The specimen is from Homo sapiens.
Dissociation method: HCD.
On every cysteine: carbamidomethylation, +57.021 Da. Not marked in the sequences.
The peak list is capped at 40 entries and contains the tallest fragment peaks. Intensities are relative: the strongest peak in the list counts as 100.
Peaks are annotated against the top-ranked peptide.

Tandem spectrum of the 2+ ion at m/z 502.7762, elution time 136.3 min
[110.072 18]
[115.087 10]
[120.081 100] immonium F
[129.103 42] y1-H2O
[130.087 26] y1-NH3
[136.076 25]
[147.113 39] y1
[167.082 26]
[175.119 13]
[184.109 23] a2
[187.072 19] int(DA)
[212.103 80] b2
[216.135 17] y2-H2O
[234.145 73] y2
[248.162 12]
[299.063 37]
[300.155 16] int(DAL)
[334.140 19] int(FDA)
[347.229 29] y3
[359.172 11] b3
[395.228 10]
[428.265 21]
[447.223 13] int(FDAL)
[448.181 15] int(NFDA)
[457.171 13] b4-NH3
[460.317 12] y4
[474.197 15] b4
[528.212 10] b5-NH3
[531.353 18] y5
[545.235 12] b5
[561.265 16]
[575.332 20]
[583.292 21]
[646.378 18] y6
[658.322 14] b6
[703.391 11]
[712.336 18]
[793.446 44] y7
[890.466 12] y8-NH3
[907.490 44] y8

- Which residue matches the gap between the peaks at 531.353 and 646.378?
  They sit 115.025 apart, and that matches aspartate (D) (residue mass 115.027).

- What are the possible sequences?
  PNFDALISK
Chance of being right: 99%
Other possibilities: nothing close